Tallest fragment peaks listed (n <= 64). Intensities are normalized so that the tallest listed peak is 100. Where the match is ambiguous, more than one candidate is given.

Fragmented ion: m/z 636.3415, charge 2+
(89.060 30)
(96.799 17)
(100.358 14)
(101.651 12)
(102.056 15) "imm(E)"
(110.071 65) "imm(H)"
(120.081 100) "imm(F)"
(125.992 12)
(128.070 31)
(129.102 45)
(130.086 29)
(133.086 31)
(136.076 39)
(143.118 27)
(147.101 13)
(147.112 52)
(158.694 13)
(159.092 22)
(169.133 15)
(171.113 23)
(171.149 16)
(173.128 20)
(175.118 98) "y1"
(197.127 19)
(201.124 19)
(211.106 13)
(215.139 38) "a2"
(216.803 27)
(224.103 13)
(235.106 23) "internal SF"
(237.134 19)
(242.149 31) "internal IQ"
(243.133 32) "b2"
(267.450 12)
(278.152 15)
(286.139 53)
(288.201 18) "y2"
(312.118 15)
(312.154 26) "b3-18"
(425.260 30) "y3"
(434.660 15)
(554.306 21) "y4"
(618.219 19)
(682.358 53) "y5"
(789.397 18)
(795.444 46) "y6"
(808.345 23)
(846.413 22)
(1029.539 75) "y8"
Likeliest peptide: LESFIQEHLR [almost certain]
Modifications: none; Explained intensity: 47%; Cleavages seen: 7 of 9; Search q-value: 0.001; Protein's organism: Rattus norvegicus; Neutral mass: 1270.668 Da; Residues whose order the peaks leave open: L1-E2, S3-F4

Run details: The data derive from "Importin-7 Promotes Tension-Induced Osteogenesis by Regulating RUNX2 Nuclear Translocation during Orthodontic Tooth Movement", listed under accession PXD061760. Organism of origin: Rattus norvegicus. Experimental condition: material: bone marrow mesenchymal stem cells (lysate); pull-down: anti-IPO7 antibody; extract: immunoprecipitate. The enzyme used for digestion was trypsin. Acquisition was done on Q Exactive. Charge deconvolution was applied to those fragments whose charge was readable.